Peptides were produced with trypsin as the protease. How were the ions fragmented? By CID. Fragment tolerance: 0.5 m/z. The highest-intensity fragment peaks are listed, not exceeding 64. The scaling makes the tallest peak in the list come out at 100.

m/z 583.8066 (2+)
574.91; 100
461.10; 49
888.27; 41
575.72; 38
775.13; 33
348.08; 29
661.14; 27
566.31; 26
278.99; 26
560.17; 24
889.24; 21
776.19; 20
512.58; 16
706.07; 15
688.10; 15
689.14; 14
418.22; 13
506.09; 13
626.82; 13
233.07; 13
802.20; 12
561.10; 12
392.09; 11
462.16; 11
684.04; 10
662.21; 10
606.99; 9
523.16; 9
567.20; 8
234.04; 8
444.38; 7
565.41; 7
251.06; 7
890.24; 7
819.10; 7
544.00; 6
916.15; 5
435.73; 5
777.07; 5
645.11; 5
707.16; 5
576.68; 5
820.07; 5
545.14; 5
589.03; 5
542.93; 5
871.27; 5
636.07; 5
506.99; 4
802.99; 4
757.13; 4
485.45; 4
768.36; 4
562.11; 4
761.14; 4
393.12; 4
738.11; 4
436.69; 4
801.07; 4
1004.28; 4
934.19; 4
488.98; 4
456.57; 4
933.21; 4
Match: YDLNTVINSK
Match confidence: 0.99
Modifications: none
Formula: C51H83N13O18
Error: +0.6 ppm
Bonds covered: 7 of 9
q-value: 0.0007
Precursor neutral mass: 1165.599 Da
Identified fragments: 251.06: a2, 278.99: b2, 348.08: y3, 392.09: b3, 393.12: b3 isotope, 461.10: y4, 462.16: y4 isotope, 488.98: b4-NH3, 506.09: b4, 506.99: b4 isotope, 560.17: y5, 561.10: y5 isotope, 574.91: prec-H2O 2+, 589.03: b5-H2O, 606.99: b5, 661.14: y6, 662.21: y6 isotope, 688.10: b6-H2O, 706.07: b6, 707.16: b6 isotope, 775.13: y7, 776.19: y7 isotope, 802.20: b7-NH3, 871.27: y8-NH3, 888.27: y8, 889.24: y8 isotope, 916.15: b8-NH3, 933.21: b8